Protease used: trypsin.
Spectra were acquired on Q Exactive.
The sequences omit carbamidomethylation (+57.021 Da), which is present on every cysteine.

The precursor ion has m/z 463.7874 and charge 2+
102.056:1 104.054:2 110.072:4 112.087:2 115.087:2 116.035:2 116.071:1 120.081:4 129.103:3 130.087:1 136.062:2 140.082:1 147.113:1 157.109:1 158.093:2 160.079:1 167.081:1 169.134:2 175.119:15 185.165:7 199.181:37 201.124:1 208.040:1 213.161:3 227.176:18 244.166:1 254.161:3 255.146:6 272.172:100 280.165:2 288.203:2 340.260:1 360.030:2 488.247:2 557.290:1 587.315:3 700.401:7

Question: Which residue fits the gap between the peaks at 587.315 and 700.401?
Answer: The match is leucine or isoleucine (L/I): gap 113.086, residue mass 113.084.

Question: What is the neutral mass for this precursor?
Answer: (m/z − 1.00728) × 2 = 925.560 Da.

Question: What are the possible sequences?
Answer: LIIVTDPR (high)

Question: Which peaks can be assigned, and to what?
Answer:
  175.119 y1
  272.172 y2
  488.247 y4
  587.315 y5
  700.401 y6
  227.176 b2
  340.260 b3
  157.109 y1-H2O
  158.093 y1-NH3
  254.161 y2-H2O
  255.146 y2-NH3
  199.181 a2
  185.165 int. IV-CO
  201.124 int. VT
  213.161 int. IV
  112.087 Imm-R-NH3

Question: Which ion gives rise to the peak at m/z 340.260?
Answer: It is b3 at m/z 340.260: the first 3 residues (LII), charge 1+.